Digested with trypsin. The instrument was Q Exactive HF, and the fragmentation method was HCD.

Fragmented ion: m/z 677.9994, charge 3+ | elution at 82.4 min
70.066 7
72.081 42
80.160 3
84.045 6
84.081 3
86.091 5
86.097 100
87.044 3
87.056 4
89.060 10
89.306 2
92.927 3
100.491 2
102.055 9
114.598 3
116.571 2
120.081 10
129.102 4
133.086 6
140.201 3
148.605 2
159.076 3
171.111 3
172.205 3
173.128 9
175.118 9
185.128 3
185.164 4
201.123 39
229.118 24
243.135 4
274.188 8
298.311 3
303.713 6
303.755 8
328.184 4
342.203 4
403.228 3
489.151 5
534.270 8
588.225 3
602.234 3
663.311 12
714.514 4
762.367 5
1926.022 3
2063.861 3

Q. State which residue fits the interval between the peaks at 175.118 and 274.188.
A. Gap 99.070: valine (V), residue mass 99.068.

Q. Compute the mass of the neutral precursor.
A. M = (m/z − 1.00728) × 3 = 2030.976 Da.

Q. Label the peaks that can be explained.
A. y1 +R = 175.118 | y2 +V = 274.188 | y3 +E = 403.228 | y4 +M = 534.270 | y5 +E = 663.311 | b2 +DL = 229.118 | b3 +V = 328.184 | a2 = 201.123 | internal EL = 243.135 | internal LID = 342.203 | imm. V = 72.081 | imm. E-18 = 84.045 | imm. L/I = 86.097 | imm. E = 102.055

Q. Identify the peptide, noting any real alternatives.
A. DLVDDEELIDLVEMEVR (99%)

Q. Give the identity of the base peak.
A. Assignment for m/z 86.097: imm. L/I, i.e. the immonium ion of leucine or isoleucine.

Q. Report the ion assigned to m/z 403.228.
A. m/z 403.228 is assigned as y3, that is, the last 3 residues (EVR), charge 1+.